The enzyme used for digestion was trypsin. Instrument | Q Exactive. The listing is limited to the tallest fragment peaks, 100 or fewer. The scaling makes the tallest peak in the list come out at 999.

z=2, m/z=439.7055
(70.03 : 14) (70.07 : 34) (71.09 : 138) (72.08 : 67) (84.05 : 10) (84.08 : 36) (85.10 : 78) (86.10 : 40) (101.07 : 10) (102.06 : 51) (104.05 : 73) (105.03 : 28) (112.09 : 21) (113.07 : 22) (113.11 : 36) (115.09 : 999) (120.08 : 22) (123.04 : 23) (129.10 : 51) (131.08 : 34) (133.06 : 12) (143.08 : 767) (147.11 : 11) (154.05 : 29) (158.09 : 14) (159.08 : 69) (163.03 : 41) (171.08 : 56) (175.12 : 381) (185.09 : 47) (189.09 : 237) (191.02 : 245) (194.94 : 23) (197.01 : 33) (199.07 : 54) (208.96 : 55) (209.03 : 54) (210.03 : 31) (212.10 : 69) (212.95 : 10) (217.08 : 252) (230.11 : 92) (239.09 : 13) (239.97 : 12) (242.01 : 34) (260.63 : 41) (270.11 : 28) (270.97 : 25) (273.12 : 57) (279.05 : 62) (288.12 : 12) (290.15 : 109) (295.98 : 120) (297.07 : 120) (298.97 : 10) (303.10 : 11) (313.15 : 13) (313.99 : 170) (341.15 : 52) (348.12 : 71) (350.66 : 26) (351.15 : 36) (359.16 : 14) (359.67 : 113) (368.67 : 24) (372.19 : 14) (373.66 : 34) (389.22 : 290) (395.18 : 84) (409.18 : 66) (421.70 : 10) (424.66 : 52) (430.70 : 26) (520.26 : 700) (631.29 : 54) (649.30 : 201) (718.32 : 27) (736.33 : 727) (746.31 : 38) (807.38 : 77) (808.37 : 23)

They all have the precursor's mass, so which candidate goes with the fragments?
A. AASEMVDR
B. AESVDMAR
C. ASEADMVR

Final answer: A, AASEMVDR. In terms of matched b and y ions, the counts are 12 for A, 3 for B and 7 for C.

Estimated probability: 0.99
Explained peaks: 72.08 (imm(V)), 84.05 (imm(E-H2O)), 102.06 (imm(E)), 104.05 (imm(M)), 112.09 (imm(R-NH3)), 115.09 (a2), 131.08 (internal-AS-CO), 143.08 (b2), 158.09 (y1-NH3), 159.08 (internal-AS), 175.12 (y1), 189.09 (internal-SE-CO), 199.07 (internal-SE-H2O), 212.10 (b3-H2O), 217.08 (internal-SE), 230.11 (b3), 260.63 (y4++), 270.11 (internal-ASE-H2O), 273.12 (y2-NH3), 288.12 (internal-ASE), 290.15 (y2), 341.15 (b4-H2O), 348.12 (internal-SEM), 359.16 (b4), 359.67 (y6-H2O++), 368.67 (y6++), 372.19 (y3-NH3), 389.22 (y3), 395.18 (y7-H2O++), 430.70 (precursor-H2O++), 520.26 (y4), 631.29 (y5-H2O), 649.30 (y5), 718.32 (y6-H2O), 736.33 (y6), 807.38 (y7)